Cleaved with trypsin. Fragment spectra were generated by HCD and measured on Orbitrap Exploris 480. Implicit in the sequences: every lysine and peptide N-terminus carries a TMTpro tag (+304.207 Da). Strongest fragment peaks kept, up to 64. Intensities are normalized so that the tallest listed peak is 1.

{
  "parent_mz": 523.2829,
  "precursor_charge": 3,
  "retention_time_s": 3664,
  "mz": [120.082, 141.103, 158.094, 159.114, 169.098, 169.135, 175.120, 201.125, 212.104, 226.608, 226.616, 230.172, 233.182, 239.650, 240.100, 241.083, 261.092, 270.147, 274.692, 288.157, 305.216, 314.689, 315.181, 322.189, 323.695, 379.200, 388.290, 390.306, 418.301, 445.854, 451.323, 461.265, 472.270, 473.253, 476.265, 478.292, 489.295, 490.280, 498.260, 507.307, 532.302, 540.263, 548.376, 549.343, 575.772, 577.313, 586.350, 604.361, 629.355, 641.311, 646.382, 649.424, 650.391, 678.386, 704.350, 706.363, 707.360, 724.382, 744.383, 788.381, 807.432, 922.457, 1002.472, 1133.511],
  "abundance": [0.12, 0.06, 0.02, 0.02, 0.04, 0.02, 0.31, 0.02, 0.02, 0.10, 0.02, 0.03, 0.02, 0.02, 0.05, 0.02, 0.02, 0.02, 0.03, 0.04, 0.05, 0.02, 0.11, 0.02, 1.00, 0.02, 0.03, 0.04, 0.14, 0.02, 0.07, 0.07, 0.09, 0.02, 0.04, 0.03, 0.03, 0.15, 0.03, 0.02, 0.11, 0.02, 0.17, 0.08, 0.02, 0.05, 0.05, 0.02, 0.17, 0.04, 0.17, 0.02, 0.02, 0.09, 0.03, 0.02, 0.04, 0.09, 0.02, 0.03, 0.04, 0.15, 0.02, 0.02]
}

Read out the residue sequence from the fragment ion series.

Since the precursor at m/z 523.2829 has charge 3+, its neutral mass is 1566.827 Da.

From a start of water plus a proton (19.018), the y ions read from the C-terminal end:
y1 175.120: +156.102 = R
y3 478.292: +303.172 = possibly F + R (order not shown)
y5 646.382: +168.090 = possibly A + P (order not shown)
From the last y ion up to MH+: 921.45 = an unassigned stretch

Beginning at a proton (1.007), read the b ions from the N-terminus:
b1 418.301: +417.294 = L/I with the terminal +304.21
b2 549.343: +131.042 = M
b3 678.386: +129.043 = E
b4 807.432: +129.046 = E
b5 922.457: +115.025 = D

So far the sequence reads LMEED<168.090><303.172>R, with masses in place of the unread parts. Mass does not tell L from I, so L stands for either.

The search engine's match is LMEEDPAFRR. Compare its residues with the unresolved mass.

- PA: calculated 168.090, observed 168.090
- FR: calculated 303.170, observed 303.172
Total: 1566.815 Da calculated, 1566.827 Da from the precursor.

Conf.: very strong, 99%
Peak annotations: 120.082 immonium F | 141.103 PA-CO internal | 158.094 y1-NH3 | 169.098 PA internal | 175.120 y1 | 239.650 y3^2 | 261.092 ME internal | 305.216 whole tag | 315.181 y5-NH3^2 | 323.695 y5^2 | 390.306 a1 | 418.301 b1 | 461.265 y3-NH3 | 472.270 PAFR internal | 478.292 y3 | 532.302 y4-NH3 | 549.343 b2 | 575.772 y9^2 | 629.355 y5-NH3 | 646.382 y5 | 650.391 a3 | 678.386 b3 | 744.383 y6-NH3 | 807.432 b4 | 922.457 b5 | 1002.472 y8-NH3 | 1133.511 y9-NH3